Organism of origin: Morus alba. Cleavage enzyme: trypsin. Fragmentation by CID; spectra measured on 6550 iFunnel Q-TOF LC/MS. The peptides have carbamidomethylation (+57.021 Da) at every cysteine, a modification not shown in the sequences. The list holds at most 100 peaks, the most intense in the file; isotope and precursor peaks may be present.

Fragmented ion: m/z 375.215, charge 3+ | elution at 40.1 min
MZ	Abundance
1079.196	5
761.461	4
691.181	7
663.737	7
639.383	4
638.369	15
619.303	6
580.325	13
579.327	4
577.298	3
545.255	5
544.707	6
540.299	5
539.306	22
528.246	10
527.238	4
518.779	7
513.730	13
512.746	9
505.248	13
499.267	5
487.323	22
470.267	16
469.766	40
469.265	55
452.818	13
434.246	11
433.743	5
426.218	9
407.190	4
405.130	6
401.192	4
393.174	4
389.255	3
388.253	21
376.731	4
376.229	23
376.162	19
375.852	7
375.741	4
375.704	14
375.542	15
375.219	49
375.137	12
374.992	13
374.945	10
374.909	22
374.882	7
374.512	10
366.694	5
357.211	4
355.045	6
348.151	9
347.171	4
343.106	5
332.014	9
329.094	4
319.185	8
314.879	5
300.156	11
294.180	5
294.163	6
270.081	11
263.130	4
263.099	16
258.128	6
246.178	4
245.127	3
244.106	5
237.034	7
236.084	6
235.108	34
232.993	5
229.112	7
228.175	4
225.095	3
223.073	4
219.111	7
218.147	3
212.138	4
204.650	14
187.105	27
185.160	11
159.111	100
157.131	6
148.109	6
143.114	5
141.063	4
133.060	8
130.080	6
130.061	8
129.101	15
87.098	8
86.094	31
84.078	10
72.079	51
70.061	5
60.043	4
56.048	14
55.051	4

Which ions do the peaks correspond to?
| m/z | ion |
|---|---|
| 426.22 | y3 +NHR |
| 539.31 | y4 +I |
| 638.37 | y5 +V |
| 433.74 | y7++ +DI |
| 469.27 | y8++ +A |
| 187.11 | b2 +SV |
| 60.04 | a1 |
| 159.11 | a2 |
| 300.16 | internal ADI |
| 72.08 | imm(V) |
| 86.09 | imm(L/I) |
| 469.77 | y8++ isotope |
| 470.27 | y8++ 2nd isotope |

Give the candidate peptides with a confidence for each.
1) SVADIVINHR: 90%

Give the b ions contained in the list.
b2.